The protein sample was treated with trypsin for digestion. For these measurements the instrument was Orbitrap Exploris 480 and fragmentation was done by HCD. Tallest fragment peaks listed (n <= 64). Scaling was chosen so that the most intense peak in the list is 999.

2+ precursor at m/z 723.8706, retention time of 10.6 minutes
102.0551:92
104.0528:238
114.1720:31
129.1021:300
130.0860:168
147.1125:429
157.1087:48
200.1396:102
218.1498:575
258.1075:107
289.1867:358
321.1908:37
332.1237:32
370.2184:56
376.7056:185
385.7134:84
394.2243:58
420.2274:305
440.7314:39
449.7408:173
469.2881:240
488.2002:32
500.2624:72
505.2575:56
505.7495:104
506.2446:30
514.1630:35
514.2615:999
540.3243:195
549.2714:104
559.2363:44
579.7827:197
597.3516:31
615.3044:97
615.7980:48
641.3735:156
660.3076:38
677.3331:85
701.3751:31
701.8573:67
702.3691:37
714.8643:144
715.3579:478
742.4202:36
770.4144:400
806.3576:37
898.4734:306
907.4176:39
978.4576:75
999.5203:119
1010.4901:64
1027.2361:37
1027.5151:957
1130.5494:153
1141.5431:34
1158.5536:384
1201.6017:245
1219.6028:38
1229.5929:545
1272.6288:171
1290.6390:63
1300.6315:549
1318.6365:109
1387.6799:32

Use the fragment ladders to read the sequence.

Converting the precursor at m/z 723.8706 (2+) to neutral mass gives 1445.727 Da.

y ions read from the C-terminal end; the starting point is water plus a proton (19.018):
y1 147.1125: +128.0947 = K
y2 218.1498: +71.0373 = A
y3 289.1867: +71.0369 = A
y4 420.2274: +131.0407 = M
y5 549.2714: +129.0440 = E
y6 677.3331: +128.0617 = Q
y8 907.4176: +230.0845 = a mass that would fit E + T
y9 978.4576: +71.0400 = A
y(n) 1219.6028: +241.1452 = a mass that would fit L/I + Q
y(n) 1290.6390: +71.0362 = A
How far from the last y ion to MH+? 156.09 = R

b ladder, starting at 1.007 for a proton, read from the N-terminus:
b(n) 370.2184: +369.2111 = a stretch that the mass alone does not identify
b(n) 469.2881: +99.0697 = V
b(n) 540.3243: +71.0362 = A
b(n) 641.3735: +101.0492 = T
b(n) 770.4144: +129.0409 = E
b(n) 898.4734: +128.0590 = Q
b(n) 1027.5151: +129.0417 = E
b(n) 1158.5536: +131.0385 = M
b(n) 1229.5929: +71.0393 = A
b(n) 1300.6315: +71.0386 = A
Last b ion to whole peptide (MH+, less water): 128.09 = K

From b 370.2184, y 1219.6028 and the neutral mass: 142.08 = tentatively A + A

The steps fix RA(142.08 Da)VATEQEMAAK, where a mass stands for residues that they leave open.

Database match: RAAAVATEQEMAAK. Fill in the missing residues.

The gap of 142.08 is AA, calculated 142.074.
The peptide's calculated mass is 1445.730 Da.

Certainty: secure, 99%
Interpreted peaks:
147.1125	y1
218.1498	y2
289.1867	y3
420.2274	y4
549.2714	y5
677.3331	y6
907.4176	y8
978.4576	y9
1219.6028	y12
1290.6390	y13
370.2184	b4
469.2881	b5
540.3243	b6
641.3735	b7
321.1908	b7(2+)
770.4144	b8
385.7134	b8(2+)
898.4734	b9
449.7408	b9(2+)
1027.5151	b10
514.2615	b10(2+)
1158.5536	b11
579.7827	b11(2+)
1229.5929	b12
615.3044	b12(2+)
1300.6315	b13
129.1021	y1-18
130.0860	y1-17
200.1396	y2-18
660.3076	y6-17
1130.5494	y11-18
1272.6288	y13-18
376.7056	b8-18(2+)
440.7314	b9-18(2+)
1010.4901	b10-17
505.2575	b10-18(2+)
505.7495	b10-17(2+)
742.4202	a8
999.5203	a10
1201.6017	a12
714.8643	precursor-18(2+)
715.3579	precursor-17(2+)
258.1075	internal-EQ
488.2002	internal-TEQE
102.0551	Imm-E
104.0528	Imm-M